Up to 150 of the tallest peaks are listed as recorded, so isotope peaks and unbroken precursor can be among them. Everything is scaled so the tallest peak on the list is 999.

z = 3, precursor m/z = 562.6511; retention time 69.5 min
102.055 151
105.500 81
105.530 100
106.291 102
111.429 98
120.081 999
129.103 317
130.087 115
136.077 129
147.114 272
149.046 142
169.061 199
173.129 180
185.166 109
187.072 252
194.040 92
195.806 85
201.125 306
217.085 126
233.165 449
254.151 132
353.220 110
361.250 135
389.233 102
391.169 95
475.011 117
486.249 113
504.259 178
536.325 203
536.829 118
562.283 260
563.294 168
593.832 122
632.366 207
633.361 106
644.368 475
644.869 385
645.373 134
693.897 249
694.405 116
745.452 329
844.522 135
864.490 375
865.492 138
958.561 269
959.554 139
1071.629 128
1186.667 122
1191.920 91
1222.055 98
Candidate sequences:
1. EGIVTDLNVLKDLEK, 0.99
Mods: none; Formula: C74H128N18O26; Calculated mass: 1684.9247 Da; Mass error: +4.0 ppm; Intensity explained: 54%; Bond coverage: 12 of 14; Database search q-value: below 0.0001; Protein match: Inner membrane assembly complex subunit 22 (INA22, P40576); Order not fixed by the main ion series: E1-G2, L13-E14
Fragment matches:
- a1, 102.055
- y1-H2O, 129.103
- y1-NH3, 130.087
- y1, 147.114
- b2-H2O, 169.061
- internal-VT-CO, 173.129
- b2, 187.072
- internal-VT, 201.125
- internal-TD, 217.085
- y3, 389.233
- y4-H2O, 486.249
- y4, 504.259
- y9²⁺, 536.325
- y9²⁺+i, 536.829
- y10²⁺, 593.832
- y5, 632.366
- y11²⁺, 644.368
- y11²⁺+i, 644.869
- y11²⁺+2i, 645.373
- y12²⁺, 693.897
- y6, 745.452
- y7, 844.522
- y8, 958.561
- y9, 1071.629
- y10, 1186.667

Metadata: The sample material stems from Saccharomyces cerevisiae. Conditions of this sample: material: mitochondria; genotype: wild type; method: Orbitrap Exploris 480, DDA positive mode. The enzyme used for digestion was trypsin. Method used for fragmentation: HCD.